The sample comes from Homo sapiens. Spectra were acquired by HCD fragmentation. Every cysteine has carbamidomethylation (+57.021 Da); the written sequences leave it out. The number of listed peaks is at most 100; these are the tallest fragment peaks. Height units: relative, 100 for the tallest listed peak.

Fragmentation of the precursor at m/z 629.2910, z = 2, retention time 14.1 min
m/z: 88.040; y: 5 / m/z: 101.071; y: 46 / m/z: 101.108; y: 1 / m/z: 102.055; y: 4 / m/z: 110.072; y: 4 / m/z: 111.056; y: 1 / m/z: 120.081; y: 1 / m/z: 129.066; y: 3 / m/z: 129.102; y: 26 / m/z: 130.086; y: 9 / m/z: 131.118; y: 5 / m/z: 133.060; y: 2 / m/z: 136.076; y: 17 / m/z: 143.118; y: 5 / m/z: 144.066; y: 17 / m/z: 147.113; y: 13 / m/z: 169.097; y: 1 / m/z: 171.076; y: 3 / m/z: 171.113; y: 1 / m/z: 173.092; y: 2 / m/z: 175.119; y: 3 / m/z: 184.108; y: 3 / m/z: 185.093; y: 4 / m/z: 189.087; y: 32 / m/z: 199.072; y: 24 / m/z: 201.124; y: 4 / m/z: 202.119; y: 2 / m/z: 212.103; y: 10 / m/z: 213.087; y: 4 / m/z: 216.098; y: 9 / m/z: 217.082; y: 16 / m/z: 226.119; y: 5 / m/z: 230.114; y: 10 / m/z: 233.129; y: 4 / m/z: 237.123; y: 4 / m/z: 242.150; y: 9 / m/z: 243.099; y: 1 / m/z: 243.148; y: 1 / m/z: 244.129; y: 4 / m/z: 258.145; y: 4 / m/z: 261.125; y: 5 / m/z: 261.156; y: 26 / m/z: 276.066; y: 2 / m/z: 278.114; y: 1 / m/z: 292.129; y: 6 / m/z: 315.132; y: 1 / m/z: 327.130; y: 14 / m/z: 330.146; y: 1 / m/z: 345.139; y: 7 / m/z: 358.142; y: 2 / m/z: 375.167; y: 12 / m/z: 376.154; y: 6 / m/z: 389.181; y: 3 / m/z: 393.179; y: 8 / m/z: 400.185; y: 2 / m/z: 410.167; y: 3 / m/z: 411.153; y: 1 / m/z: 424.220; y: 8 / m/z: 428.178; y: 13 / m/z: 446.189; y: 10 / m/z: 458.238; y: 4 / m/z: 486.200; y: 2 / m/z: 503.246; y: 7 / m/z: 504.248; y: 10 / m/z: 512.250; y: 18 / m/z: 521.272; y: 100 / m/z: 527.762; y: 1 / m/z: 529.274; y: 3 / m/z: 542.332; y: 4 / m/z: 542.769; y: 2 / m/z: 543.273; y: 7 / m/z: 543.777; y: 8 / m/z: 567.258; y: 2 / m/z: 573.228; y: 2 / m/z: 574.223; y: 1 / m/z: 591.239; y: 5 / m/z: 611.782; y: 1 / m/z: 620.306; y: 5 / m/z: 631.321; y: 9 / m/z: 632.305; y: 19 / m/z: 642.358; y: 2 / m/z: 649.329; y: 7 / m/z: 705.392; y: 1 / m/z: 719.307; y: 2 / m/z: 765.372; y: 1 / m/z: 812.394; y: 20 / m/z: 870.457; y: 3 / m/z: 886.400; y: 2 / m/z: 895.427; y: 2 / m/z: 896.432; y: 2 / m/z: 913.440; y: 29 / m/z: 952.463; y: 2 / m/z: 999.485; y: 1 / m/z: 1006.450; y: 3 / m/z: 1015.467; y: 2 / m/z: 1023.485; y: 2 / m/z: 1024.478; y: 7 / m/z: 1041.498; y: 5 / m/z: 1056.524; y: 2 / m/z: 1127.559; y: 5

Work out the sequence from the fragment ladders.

Precursor m/z 629.2910, charge 2+, neutral mass 1256.567 Da.

The y ladder begins at 19.018 (water plus a proton) and is read from the C-terminus:
y1 147.113: +128.095 = K
y2 261.156: +114.043 = N
y3 424.220: +163.064 = Y
y4 521.272: +97.052 = P
y5 649.329: +128.057 = Q
y6 812.394: +163.065 = Y
y7 913.440: +101.046 = T
y8 1041.498: +128.058 = Q
What is left from the last y ion to MH+: 216.08 = a gap that may be D + T, or E + S (this step gives no order)

b-ion ladder, read starting at the N-terminus, from a single proton (1.007):
b2 217.082: +216.075 = a gap that may be D + T, or E + S (this step gives no order)
b3 345.139: +128.057 = Q
b4 446.189: +101.050 = T

Reading, N- to C-terminus: [gap 216.075]QTYQPYNK (unresolved stretches are given as masses).

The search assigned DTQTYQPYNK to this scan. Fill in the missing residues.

- DT: calculated 216.075, observed 216.075
Calculated mass 1256.567 Da; observed 1256.567 Da.

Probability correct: 0.99
Labelled peaks: {"147.11": "y1", "261.16": "y2", "424.22": "y3", "521.27": "y4", "649.33": "y5", "812.39": "y6", "913.44": "y7", "1041.50": "y8", "217.08": "b2", "345.14": "b3", "446.19": "b4", "129.10": "y1-H2O", "130.09": "y1-NH3", "243.15": "y2-H2O", "244.13": "y2-NH3", "504.25": "y4-NH3", "632.31": "y5-NH3", "895.43": "y7-H2O", "1023.49": "y8-H2O", "1024.48": "y8-NH3", "512.25": "y8-H2O^2", "199.07": "b2-H2O", "327.13": "b3-H2O", "428.18": "b4-H2O", "591.24": "b5-H2O", "719.31": "b6-H2O", "88.04": "a1", "189.09": "a2", "202.12": "internal TQ-CO", "212.10": "internal TQ-H2O", "226.12": "internal QP", "230.11": "internal TQ", "233.13": "internal PY-CO", "261.13": "internal PY", "278.11": "internal YN", "292.13": "internal YQ", "375.17": "internal PYN", "389.18": "internal YQP", "393.18": "internal QTY", "101.07": "imm Q", "101.11": "imm K", "136.08": "imm Y", "896.43": "y7-H2O iso1"}